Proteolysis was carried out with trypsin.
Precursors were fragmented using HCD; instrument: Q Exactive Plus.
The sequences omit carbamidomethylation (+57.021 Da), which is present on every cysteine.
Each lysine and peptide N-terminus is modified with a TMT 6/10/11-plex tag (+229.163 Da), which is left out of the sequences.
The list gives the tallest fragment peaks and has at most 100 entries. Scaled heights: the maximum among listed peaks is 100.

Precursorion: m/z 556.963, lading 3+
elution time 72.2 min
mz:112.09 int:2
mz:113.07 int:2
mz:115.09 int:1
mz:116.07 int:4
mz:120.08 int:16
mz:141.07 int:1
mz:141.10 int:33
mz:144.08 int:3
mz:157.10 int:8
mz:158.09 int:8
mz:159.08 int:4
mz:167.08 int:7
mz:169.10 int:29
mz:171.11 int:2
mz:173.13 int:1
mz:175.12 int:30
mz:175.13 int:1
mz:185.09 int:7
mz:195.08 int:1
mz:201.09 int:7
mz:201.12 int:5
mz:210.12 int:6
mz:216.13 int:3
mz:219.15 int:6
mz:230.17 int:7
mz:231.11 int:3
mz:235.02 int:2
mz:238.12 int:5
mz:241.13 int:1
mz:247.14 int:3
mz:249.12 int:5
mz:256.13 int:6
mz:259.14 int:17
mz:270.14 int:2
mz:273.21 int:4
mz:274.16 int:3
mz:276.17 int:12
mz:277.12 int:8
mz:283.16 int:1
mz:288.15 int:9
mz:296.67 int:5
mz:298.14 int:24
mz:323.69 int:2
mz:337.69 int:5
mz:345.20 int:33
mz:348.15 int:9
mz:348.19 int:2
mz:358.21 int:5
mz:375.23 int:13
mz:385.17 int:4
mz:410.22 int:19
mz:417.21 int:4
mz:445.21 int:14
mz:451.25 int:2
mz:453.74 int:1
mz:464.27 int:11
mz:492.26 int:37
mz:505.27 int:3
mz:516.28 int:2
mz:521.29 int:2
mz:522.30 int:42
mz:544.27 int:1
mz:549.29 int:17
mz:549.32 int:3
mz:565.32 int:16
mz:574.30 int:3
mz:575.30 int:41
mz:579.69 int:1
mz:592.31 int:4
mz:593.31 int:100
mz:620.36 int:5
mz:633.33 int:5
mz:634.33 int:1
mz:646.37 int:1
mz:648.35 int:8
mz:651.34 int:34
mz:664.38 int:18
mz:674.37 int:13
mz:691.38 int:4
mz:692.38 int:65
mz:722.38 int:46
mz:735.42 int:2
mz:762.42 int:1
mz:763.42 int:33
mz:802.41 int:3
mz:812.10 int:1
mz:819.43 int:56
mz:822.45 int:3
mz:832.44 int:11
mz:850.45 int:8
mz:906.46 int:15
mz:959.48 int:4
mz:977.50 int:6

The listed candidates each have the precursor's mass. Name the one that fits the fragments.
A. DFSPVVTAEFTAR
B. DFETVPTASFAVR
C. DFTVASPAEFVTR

Option C: DFTVASPAEFVTR.

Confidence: 99%
Peak identities:
b3 593.31
b4 692.38
y7 819.43
y6 722.38
y4 522.30
b3-H2O 575.30
b2 492.26
y5 651.34
b5 763.42
b1 345.20
int(PA-CO) 141.10
y1 175.12
int(PA) 169.10
int(PAE) 298.14
y7 2+ 410.22
a4 664.38
y2-NH3 259.14
Imm-F 120.08
a3 565.32
y8 906.46
int(PAEF) 445.21
y3 375.23
b4-H2O 674.37
y2 276.17
a2 464.27
b6-H2O 832.44
int(AEF) 348.15
y1-NH3 158.09
int(SP-CO) 157.10
b6 850.45
int(EF) 277.12
int(SP) 185.09
int(SP-H2O) 167.08
int(AE) 201.09
tag ion 230.17
y9 977.50
int(FV-CO) 219.15
int(ASP) 256.13
int(FT) 249.12
int(ASP-H2O) 238.12
y5-H2O 633.33
int(TV) 201.12
y3-NH3 358.21
int(AS) 159.08
int(SPAE) 385.17
y9-H2O 959.48
y4-NH3 505.27
int(FT-H2O) 231.11
y7-NH3 802.41
a6 822.45
int(FV) 247.14
Imm-R-NH3 112.09
a5 735.42
int(VA) 171.11
int(FTV) 348.19
int(PAEFV) 544.27
int(TV-CO) 173.13
int(AS-H2O) 141.07
y8 2+ 453.74